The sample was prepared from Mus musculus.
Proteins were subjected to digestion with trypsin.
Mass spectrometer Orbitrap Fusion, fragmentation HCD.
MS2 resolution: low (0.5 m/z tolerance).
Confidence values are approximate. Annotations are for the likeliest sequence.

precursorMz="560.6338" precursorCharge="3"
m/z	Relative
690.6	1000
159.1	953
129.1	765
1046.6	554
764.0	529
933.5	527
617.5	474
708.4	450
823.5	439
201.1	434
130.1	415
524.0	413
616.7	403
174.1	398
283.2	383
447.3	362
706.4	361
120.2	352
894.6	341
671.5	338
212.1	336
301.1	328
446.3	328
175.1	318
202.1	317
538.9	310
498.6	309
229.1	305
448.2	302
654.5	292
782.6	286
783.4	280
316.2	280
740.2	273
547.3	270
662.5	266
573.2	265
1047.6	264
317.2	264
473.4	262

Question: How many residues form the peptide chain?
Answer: 15 residues in total.

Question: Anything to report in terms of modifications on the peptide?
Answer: None to report.

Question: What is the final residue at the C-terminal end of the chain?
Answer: Lysine [K].

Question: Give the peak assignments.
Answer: Imm-F (120.2); y1-H2O (129.1); a2 (174.1); b3-H2O (283.2); b3 (301.1); y4 (447.3); y9++ (524.0); y10++ (573.2); b11++ (617.5); y12++ (690.6); y13++ (740.2); y14++ (783.4); y8 (933.5); y9 (1046.6); y9 isotope (1047.6)

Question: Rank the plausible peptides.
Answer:
* NSVFSVLDEEITKAK (0.99)

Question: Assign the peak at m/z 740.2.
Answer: That peak, m/z 740.2, is y13++: the last 13 residues (VFSVLDEEITKAK), charge 2+.

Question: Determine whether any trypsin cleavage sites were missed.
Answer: n = 1; after K13.

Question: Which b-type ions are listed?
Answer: b3 and b11.